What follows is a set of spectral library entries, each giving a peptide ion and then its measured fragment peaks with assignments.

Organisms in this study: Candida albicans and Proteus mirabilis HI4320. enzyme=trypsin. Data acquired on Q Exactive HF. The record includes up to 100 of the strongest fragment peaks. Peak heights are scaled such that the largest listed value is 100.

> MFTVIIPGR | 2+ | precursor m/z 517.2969
```
755.474|35% "y7"
654.427|20% "y6"
555.360|45% "y5"
501.610|8%
442.277|30% "y4"
380.160|13% "b3"
362.155|13% "b3-H2O"
329.192|35% "y3"
314.207|8% "TVI internal"
312.166|38% "y3-NH3"
279.119|16% "b2"
274.495|7%
251.120|64% "a2"
228.953|9%
213.158|8% "VI internal"
209.108|7%
208.500|6%
206.100|28%
201.123|13% "TV internal"
175.119|26% "y1"
173.128|23% "TV-CO internal"
172.107|13%
136.076|16%
132.081|10%
120.081|100% "immonium F"
```
Conf.: confident

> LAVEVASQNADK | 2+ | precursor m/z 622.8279
```
969.472|22%
961.458|20% "y9"
832.412|36% "y8"
775.406|22%
774.401|16%
734.359|18%
733.347|46% "y7"
662.310|36% "y6"
660.375|19%
659.382|17%
546.288|27%
447.223|30% "y4"
430.191|17% "y4-NH3"
409.232|32%
393.064|13%
313.570|15%
312.157|16%
300.156|14% "AVE internal"
294.182|29%
284.197|25% "b3"
272.169|59%
258.146|13% "VAS internal"
258.098|14%
250.155|18%
247.146|23%
244.165|18%
242.118|13%
239.176|23%
239.116|20%
235.076|23%
229.119|38%
226.119|22%
221.128|18%
221.104|13%
218.676|24%
218.148|13%
216.098|24%
212.139|17%
211.144|21%
209.142|12%
205.098|13%
201.124|47%
200.140|13%
199.072|13%
198.087|54%
195.089|26%
185.691|14%
185.129|100% "b2"
183.149|45%
183.113|15%
181.134|15%
181.098|44%
181.060|13%
175.119|84%
171.113|18%
159.077|14%
158.093|28%
157.134|53% "a2"
153.102|47%
152.057|58%
150.659|11%
147.113|78% "y1"
143.118|18%
141.102|17%
136.076|34%
136.064|12%
130.087|46% "y1-NH3"
129.102|100% "y1-H2O"
128.762|12%
120.081|52%
```
Conf.: confident